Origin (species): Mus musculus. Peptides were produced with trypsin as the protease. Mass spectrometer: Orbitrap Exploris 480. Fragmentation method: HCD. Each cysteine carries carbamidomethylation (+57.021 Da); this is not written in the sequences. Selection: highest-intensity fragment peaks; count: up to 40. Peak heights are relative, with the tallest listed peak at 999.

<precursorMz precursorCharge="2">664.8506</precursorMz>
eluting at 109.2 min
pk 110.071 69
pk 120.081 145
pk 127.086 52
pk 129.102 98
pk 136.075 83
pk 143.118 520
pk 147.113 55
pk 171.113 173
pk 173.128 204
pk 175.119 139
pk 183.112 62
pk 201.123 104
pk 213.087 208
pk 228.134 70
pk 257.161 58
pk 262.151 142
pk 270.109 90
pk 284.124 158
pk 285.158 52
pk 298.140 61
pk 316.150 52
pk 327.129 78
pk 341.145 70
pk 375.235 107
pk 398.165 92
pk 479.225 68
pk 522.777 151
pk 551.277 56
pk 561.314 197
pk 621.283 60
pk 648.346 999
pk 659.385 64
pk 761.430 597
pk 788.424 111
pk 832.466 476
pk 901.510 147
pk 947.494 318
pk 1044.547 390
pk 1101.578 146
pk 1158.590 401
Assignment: GLGGPDAISWISR
Posterior probability: 99%
Modifications: none | Formula: C59H93N17O18 | Monoisotopic mass: 1327.6884 Da | Mass error: -1.4 ppm | Share of listed intensity explained: 84% | Backbone bonds with an ion: 11 of 12 | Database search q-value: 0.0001 | Measured neutral mass: 1327.687 Da
Interpreted peaks:
pk 110.071 69 = unassigned
pk 120.081 145 = unassigned
pk 127.086 52 = unassigned
pk 129.102 98 = unassigned
pk 136.075 83 = unassigned
pk 143.118 520 = a2
pk 147.113 55 = unassigned
pk 171.113 173 = b2
pk 173.128 204 = internal-IS-CO
pk 175.119 139 = y1
pk 183.112 62 = internal-IS-H2O
pk 201.123 104 = internal-IS
pk 213.087 208 = internal-PD
pk 228.134 70 = b3
pk 257.161 58 = a4
pk 262.151 142 = y2
pk 270.109 90 = internal-GPD
pk 284.124 158 = internal-PDA
pk 285.158 52 = b4
pk 298.140 61 = unassigned
pk 316.150 52 = unassigned
pk 327.129 78 = internal-GGPD
pk 341.145 70 = internal-GPDA
pk 375.235 107 = y3
pk 398.165 92 = unassigned
pk 479.225 68 = b6-H2O
pk 522.777 151 = y9^2
pk 551.277 56 = unassigned
pk 561.314 197 = y4
pk 621.283 60 = unassigned
pk 648.346 999 = y5
pk 659.385 64 = unassigned
pk 761.430 597 = y6
pk 788.424 111 = unassigned
pk 832.466 476 = y7
pk 901.510 147 = unassigned
pk 947.494 318 = y8
pk 1044.547 390 = y9
pk 1101.578 146 = y10
pk 1158.590 401 = y11
Looks chimeric with: IDSILEVVQTGR (2+), giving b3 = 316.15, y6 = 659.39, y7 = 788.42, y8 = 901.51